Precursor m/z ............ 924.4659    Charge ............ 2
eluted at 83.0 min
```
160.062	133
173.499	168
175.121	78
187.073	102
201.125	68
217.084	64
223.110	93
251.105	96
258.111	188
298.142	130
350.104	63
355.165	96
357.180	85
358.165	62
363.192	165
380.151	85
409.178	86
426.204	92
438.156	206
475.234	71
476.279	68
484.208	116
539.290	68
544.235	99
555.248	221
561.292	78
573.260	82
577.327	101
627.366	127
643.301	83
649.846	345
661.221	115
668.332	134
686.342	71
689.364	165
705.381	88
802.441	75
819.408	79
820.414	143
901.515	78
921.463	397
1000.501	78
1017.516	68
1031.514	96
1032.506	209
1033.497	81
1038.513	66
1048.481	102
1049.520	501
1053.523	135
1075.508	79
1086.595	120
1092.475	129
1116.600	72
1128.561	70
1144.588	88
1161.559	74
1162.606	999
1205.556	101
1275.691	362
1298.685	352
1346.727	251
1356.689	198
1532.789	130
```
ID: ESVGEAILQTDQTLSEK, 0.99
Elemental formula: C77H130N20O32 | Calculated mass: 1846.9160 Da | Precursor error: +0.7 ppm | Intensity explained: 54%
Ions assigned: 187.073 internal-GE, 201.125 internal-LS, 217.084 b2, 258.111 internal-GEA, 298.142 b3-H2O, 355.165 b4-H2O, 357.180 internal-VGEA, 363.192 y3, 476.279 y4, 484.208 b5-H2O, 555.248 b6-H2O, 573.260 b6, 577.327 y5, 668.332 b7-H2O, 686.342 b7, 705.381 y6, 820.414 y7, 921.463 y8, 1031.514 y9-H2O, 1032.506 y9-NH3, 1049.520 y9, 1144.588 y10-H2O, 1162.606 y10, 1275.691 y11, 1346.727 y12, 1532.789 y14

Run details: Material from Sus scrofa was analysed. Sample conditions: material: small intestinal submucosa; treatment: decellularized (commercial). Enzyme used for proteolysis: trypsin. Spectrometer: Orbitrap Fusion.